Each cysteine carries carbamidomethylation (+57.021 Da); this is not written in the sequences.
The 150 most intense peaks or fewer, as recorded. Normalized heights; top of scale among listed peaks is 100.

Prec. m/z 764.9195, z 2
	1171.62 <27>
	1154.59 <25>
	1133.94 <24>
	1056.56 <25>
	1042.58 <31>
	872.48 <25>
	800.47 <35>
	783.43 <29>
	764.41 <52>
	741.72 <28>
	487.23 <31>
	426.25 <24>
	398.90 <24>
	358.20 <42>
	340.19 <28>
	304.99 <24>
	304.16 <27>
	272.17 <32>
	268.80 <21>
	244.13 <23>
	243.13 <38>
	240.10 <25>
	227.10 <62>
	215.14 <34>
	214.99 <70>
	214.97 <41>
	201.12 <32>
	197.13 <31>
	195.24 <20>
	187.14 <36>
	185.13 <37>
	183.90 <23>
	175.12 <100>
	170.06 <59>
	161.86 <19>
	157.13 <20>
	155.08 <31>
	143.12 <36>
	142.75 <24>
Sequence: (+42.01)-TTLEEISALTRPR
P(correct): 90%
PTMs: acetylation on the N-terminus
Theoretical neutral mass: 1527.8257 Da
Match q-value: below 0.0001
From protein: Transketolase (tkt, P9WG25)
Species: Mycobacterium tuberculosis
Neutral mass: 1527.824 Da
Order not shown by the fragments: T1-L3, E5-I6, S7-R11
Peak assignments: {"175.12": "y1+", "227.10": "b2-H2O+", "358.20": "b3+", "800.47": "y7+", "272.17": "y2+", "1042.58": "y9+", "487.23": "b4+", "783.43": "y7-NH3+", "340.19": "b3-H2O+", "1171.62": "y10+", "1154.59": "y10-NH3+"}

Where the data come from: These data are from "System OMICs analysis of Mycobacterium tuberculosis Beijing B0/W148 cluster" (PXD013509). This sample is of Mycobacterium tuberculosis origin. Enzymatic digestion was performed using trypsin. The data come from Q Exactive.